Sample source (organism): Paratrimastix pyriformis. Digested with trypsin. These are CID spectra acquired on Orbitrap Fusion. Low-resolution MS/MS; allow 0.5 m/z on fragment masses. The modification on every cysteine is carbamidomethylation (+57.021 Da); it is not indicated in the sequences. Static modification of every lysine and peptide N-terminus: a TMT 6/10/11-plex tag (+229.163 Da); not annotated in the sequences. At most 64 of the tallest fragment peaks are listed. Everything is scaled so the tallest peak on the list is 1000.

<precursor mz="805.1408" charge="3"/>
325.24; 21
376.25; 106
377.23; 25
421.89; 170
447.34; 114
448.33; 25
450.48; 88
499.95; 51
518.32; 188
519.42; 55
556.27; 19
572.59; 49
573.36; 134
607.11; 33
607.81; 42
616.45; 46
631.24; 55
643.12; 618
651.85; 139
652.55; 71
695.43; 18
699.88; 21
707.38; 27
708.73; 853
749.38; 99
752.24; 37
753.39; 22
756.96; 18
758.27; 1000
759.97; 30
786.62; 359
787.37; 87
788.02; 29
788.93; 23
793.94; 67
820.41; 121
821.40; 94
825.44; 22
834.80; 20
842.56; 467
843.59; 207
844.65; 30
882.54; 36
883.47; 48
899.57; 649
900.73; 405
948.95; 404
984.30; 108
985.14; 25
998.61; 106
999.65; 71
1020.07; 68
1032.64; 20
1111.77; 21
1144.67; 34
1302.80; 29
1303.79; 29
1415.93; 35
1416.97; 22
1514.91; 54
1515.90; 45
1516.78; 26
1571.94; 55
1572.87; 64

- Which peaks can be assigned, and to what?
  y1 +K at 376.25, y2 +A at 447.34, y3 +A at 518.32, y6 +PNI at 842.56, y6^2 at 421.89, y7 +G at 899.57, y7^2 at 450.48, y8 +V at 998.61, y8^2 at 499.95, y9 +L at 1111.77, b4 at 749.38, b5 +A at 820.41, b8 +PNL at 1144.67, b9^2 +S at 616.45, b10 +A at 1302.80, b10^2 at 651.85, b11^2 +L at 708.73, b12 +V at 1514.91, b12^2 at 758.27, b13 +G at 1571.94, b13^2 at 786.62, b16^2 +PNI at 948.95, b17^2 +A at 984.30, y6-NH3 at 825.44, y7-NH3 at 882.54, b10-H2O^2 at 643.12, y1 M+1 at 377.23, y2 M+1 at 448.33, y3 M+1 at 519.42, y6 M+1 at 843.59, y7 M+1 at 900.73, y8 M+1 at 999.65, b10 M+1 at 1303.79, b12 M+1 at 1515.90, b13 M+1 at 1572.87

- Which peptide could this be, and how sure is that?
  1. MQFIAPNLSALVGPNIAAK, probability 0.99

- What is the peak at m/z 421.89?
  Ion: y6^2. m/z: 421.89. Corresponds to the last 6 residues (PNIAAK), charge 2+.

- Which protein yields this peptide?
  U4/U6 small nuclear ribonucleoprotein Prp31 (PAPYR_12035, A0ABQ8U6K0), residues 1 to 19.

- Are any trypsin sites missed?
  Missed cleavages: none.

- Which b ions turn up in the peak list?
  b4, b5, b8, b9, b10, b11, b12, b13, b16 and b17.